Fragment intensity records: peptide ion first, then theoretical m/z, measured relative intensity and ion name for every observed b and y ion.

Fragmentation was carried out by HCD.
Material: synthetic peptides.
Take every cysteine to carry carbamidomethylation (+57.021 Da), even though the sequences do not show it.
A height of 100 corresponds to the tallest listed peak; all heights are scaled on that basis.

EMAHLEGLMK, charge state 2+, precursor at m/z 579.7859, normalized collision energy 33
690.385, 98 = y6
577.301, 88 = y5
332.127, 5 = b3
289.154, 2 = y5^2
278.153, 32 = y2
261.090, 100 = b2
147.113, 39 = y1

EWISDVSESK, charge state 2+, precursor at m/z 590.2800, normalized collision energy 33
864.431, 41 = y8
751.347, 100 = y7
664.315, 19 = y6
549.288, 28 = y5
450.219, 29 = y4
363.187, 5 = y3
316.129, 17 = b2
234.145, 25 = y2
147.113, 42 = y1

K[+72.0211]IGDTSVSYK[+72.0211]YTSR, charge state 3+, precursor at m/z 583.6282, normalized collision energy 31
1435.670, 1 = y12
1023.499, 3 = b9
976.473, 61 = y7
889.441, 50 = y6
773.404, 7 = b7
744.367, 1 = b12^2
726.378, 73 = y5
693.843, 1 = b11^2
674.336, 15 = b6
612.311, 5 = b10^2
587.304, 10 = b5
538.275, 4 = y8^2
526.262, 100 = y4
488.740, 3 = y7^2
486.256, 11 = b4
445.224, 37 = y6^2
430.722, 4 = b8^2
363.693, 21 = y5^2
363.199, 32 = y3
337.671, 1 = b6^2
314.207, 10 = b2
263.635, 2 = y4^2
175.119, 25 = y1

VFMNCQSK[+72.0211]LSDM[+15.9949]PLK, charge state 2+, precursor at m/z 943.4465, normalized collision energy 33
1234.635, 17 = y10
1106.576, 51 = y9
1019.544, 33 = y8
819.428, 42 = y7
706.344, 58 = y6
619.312, 21 = y5
504.285, 47 = y4
492.228, 17 = b4
357.250, 63 = y3
247.144, 100 = b2
147.113, 30 = y1

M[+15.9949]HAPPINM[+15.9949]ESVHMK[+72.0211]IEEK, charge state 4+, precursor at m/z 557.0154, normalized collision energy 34
777.371, 18 = b7
693.340, 11 = y17^3
663.328, 32 = b6
550.244, 9 = b5
462.707, 14 = b8^2
453.191, 55 = b4
389.189, 15 = b7^2
356.139, 100 = b3
332.168, 6 = b6^2
285.102, 64 = b2
275.626, 24 = b5^2
227.099, 19 = b4^2
147.113, 22 = y1

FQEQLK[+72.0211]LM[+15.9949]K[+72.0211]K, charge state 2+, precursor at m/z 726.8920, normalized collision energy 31
1177.650, 50 = y8
1048.607, 6 = y7
920.549, 15 = y6
846.436, 10 = b6
807.464, 18 = y5
653.839, 9 = b9^2
653.358, 6 = y9^2
646.320, 9 = b5
607.348, 26 = y4
533.235, 27 = b4
494.264, 28 = y3
405.177, 32 = b3
347.229, 52 = y2
276.134, 64 = b2
147.113, 100 = y1

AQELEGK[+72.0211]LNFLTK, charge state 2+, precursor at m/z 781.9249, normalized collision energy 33
1363.747, 42 = y11
1234.704, 40 = y10
1202.605, 1 = b10
1121.620, 66 = y9
992.578, 84 = y8
941.494, 2 = b8
935.556, 13 = y7
828.410, 3 = b7
746.406, 1 = y12^2
735.440, 39 = y6
682.377, 1 = y11^2
628.294, 1 = b6
622.356, 35 = y5
571.272, 3 = b5
528.272, 1 = b9^2
508.313, 23 = y4
471.251, 1 = b8^2
442.230, 9 = b4
361.245, 17 = y3
329.146, 71 = b3
248.160, 27 = y2
200.103, 100 = b2
147.113, 12 = y1

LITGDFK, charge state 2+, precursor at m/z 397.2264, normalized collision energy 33
680.361, 18 = y6
567.277, 95 = y5
466.230, 21 = y4
409.208, 11 = y3
294.181, 100 = y2
284.142, 5 = y5^2
227.175, 20 = b2
147.113, 68 = y1